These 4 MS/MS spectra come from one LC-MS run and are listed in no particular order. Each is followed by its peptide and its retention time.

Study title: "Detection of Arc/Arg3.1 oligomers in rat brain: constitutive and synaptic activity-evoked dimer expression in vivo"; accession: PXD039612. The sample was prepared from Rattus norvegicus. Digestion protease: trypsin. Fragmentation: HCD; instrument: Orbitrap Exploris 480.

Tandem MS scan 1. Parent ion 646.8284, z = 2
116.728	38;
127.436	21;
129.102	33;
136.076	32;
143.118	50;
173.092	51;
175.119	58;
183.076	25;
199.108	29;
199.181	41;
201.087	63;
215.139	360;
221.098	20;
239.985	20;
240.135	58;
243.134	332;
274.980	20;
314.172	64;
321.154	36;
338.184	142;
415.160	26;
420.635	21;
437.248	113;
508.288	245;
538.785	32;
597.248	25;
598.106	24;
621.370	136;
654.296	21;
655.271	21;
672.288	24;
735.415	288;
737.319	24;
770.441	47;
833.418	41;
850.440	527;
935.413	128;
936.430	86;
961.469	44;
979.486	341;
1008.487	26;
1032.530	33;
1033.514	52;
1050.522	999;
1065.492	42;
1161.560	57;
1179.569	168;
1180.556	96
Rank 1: LEAEN[Deamidated]NLAVYR
Confidence: 98%
Assigned peaks:
  175.119 y1
  338.184 y2
  437.248 y3
  508.288 y4
  621.370 y5
  735.415 y6
  850.440 y7
  979.486 y8
  1050.522 y9
  1179.569 y10
  243.134 b2
  314.172 b3
  672.288 b6
  321.154 y2-NH3
  833.418 y7-NH3
  961.469 y8-H2O
  1161.560 y10-H2O
  215.139 a2
  173.092 internal EA-CO
  183.076 internal EA-H2O
  201.087 internal EA
  136.076 Imm-Y
Retention time: 46.8 min

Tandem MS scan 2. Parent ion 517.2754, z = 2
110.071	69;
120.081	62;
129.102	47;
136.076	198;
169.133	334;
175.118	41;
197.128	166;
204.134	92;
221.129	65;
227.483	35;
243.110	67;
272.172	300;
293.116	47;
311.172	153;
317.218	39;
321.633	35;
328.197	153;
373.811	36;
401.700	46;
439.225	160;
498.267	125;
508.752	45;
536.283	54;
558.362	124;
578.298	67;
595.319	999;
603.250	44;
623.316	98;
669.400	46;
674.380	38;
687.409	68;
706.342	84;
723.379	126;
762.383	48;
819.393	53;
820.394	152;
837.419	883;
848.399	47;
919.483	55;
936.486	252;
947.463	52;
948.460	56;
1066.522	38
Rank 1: PVNQPPEPR
Confidence: 99%
Assigned peaks:
  175.118 y1
  272.172 y2
  498.267 y4
  595.319 y5
  723.379 y6
  837.419 y7
  936.486 y8
  197.128 b2
  311.172 b3
  439.225 b4
  536.283 b5
  762.383 b7
  578.298 y5-NH3
  820.394 y7-NH3
  169.133 a2
  243.110 internal NQ
Retention time: 37.7 min

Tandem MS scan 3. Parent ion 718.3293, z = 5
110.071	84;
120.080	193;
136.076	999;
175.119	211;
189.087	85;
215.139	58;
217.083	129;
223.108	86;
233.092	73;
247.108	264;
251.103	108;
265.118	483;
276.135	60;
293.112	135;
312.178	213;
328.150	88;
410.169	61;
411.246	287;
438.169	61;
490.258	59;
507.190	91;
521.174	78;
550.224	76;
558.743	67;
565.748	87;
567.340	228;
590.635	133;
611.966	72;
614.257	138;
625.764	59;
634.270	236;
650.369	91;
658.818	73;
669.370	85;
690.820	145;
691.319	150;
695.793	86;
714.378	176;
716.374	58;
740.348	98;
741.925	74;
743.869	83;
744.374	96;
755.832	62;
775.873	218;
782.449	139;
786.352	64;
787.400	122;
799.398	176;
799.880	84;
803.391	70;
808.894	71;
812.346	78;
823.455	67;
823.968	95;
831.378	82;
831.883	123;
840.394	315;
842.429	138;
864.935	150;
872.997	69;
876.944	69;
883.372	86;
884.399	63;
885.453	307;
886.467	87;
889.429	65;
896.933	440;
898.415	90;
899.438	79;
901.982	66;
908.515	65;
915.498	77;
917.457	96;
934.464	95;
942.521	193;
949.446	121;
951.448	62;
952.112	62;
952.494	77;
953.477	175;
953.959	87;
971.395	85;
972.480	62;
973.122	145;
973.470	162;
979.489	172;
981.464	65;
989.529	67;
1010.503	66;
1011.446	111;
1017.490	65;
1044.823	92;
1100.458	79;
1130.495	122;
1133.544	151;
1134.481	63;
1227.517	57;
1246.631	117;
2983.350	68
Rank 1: EYYSEADASHC[Carbamidomethyl]IQQILEAVLHC[Trioxidation]HQM[Oxidation]GVVHR
Confidence: 90%
Assigned peaks:
  175.119 y1
  312.178 y2
  411.246 y3
  567.340 y5
  714.378 y6
  842.429 y7
  979.489 y8
  1130.495 y9
  565.748 y9^2+
  634.270 y10^2+
  690.820 y11^2+
  740.348 y12^2+
  775.873 y13^2+
  840.394 y14^2+
  896.933 y15^2+
  953.477 y16^2+
  1017.490 y17^2+
  1044.823 y27^3+
  293.112 b2
  650.369 y6-CH4SO
  915.498 y8-CH4SO
  625.764 y10-NH3^2+
  658.818 y11-CH4SO^2+
  743.869 y13-CH4SO^2+
  831.378 y14-H2O^2+
  831.883 y14-NH3^2+
  864.935 y15-CH4SO^2+
  438.169 b3-H2O
  265.118 a2
  189.087 internal SE-CO
  217.083 internal SE
  223.108 internal YS-CO
  233.092 internal YS-H2O
  251.103 internal YS
  110.071 Imm-H
  136.076 Imm-Y
  691.319 y11^2+ iso1
  744.374 y13-CH4SO^2+ iso1
Retention time: 105.5 min

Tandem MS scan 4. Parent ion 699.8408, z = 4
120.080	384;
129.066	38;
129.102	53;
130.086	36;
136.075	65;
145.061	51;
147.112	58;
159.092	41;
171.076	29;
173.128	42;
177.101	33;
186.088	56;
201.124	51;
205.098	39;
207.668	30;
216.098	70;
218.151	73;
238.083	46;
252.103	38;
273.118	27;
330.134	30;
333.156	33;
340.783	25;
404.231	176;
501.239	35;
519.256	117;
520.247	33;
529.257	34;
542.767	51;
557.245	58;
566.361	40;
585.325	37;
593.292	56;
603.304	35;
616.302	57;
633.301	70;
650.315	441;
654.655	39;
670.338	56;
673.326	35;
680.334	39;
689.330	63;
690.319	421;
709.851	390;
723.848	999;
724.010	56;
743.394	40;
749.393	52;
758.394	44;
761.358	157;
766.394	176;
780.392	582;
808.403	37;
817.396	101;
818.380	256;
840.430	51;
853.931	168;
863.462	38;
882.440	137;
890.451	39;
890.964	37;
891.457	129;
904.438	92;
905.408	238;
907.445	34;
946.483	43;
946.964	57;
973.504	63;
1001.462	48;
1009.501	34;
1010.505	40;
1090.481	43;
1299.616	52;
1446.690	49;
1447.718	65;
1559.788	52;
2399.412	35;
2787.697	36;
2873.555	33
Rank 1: SGAFGHLFRPDNFIFGQSGAGNN[Deamidated]WAK
Confidence: 95%
Alternative assignments: SGAFGHLFRPDNFIFGQSGAGN[Deamidated]NWAK (prob. 5%)
Assigned peaks (top candidate):
  147.112 y1
  218.151 y2
  404.231 y3
  519.256 y4
  633.301 y5
  690.319 y6
  761.358 y7
  818.380 y8
  905.408 y9
  1090.481 y11
  145.061 b2
  216.098 b3
  557.245 b6
  670.338 b7
  817.396 b8
  973.504 b9
  593.292 b11^2+
  1299.616 b12
  650.315 b12^2+
  1446.690 b13
  723.848 b13^2+
  1559.788 b14
  780.392 b14^2+
  853.931 b15^2+
  882.440 b16^2+
  946.483 b17^2+
  129.102 y1-H2O
  130.086 y1-NH3
  201.124 y2-NH3
  1009.501 b19-H2O^2+
  129.066 internal GA
  177.101 internal FG-CO
  186.088 internal GQ
  205.098 internal FG
  273.118 internal GQS
  333.156 internal FGQ
  120.080 Imm-F
  159.092 Imm-W
Retention time: 90.8 min